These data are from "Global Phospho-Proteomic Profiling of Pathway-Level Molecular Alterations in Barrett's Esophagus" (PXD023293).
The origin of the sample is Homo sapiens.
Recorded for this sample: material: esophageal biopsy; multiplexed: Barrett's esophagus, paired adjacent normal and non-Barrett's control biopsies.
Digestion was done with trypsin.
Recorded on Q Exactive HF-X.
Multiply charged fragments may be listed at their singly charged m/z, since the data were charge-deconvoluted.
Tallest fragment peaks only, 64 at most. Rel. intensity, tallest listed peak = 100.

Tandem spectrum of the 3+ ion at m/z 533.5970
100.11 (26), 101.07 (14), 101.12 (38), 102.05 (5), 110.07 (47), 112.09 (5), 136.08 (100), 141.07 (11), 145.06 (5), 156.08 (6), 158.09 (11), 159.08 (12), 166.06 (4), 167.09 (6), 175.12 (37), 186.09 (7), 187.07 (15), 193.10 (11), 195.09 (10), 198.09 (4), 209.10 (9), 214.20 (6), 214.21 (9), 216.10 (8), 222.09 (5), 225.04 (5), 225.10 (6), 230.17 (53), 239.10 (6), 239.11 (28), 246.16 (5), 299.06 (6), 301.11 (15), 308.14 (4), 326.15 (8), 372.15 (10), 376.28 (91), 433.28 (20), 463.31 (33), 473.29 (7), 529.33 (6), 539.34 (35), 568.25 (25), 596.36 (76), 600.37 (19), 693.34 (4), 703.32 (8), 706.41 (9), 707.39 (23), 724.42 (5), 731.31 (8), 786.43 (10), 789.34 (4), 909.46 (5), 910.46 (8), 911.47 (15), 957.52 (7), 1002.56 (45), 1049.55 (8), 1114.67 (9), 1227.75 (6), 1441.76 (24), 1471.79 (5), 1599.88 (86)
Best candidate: THSQGGYGSQGYK[TMT6plex] (confidence 0.99)
Elemental formula: C66[13C]4H104N19[15N]O23
Cleavages seen: 8 of 12
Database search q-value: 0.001
Protein: Phenylalanine--tRNA ligase alpha subunit (FARSA, Q9Y285)
Location: 299-311
Fragment ions:
101.07 → Imm-Q
110.07 → Imm-H
136.08 → Imm-Y
230.17 → whole tag
239.11 → b2+
308.14 → b3-H2O+
326.15 → b3+
376.28 → y1+
539.34 → y2+
568.25 → b6+
596.36 → y3+
703.32 → a7+
706.41 → y4-H2O+
707.39 → y4-NH3+
724.42 → y4+
731.31 → b7+